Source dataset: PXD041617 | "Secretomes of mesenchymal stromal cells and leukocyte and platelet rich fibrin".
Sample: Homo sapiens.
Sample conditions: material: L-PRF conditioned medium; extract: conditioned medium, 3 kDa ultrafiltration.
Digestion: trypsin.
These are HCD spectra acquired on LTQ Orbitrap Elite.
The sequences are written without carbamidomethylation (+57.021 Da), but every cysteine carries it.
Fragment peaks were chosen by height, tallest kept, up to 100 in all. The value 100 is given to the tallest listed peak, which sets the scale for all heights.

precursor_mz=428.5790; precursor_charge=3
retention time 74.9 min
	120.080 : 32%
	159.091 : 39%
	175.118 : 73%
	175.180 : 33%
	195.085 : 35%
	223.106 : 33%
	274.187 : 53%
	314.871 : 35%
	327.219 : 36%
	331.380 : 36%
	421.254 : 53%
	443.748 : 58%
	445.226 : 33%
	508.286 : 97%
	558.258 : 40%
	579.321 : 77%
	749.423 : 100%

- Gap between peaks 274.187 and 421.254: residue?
  Observed difference: 147.067. Matching residue: phenylalanine (F). Residue mass: 147.068.

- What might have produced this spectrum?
  NGLIHGIASFVR 0.99

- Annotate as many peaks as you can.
  175.118: y1; 274.187: y2; 421.254: y3; 508.286: y4; 579.321: y5; 749.423: y7; 443.748: y8^2; 195.085: internal-HG; 120.080: immonium F

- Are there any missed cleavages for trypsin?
  It has none.

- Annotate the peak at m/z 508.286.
  The signal at m/z 508.286 corresponds to y4, namely the last 4 residues (SFVR), charge 1+.

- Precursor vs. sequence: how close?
  Calculated m/z: 428.5788; error: +0.4 ppm.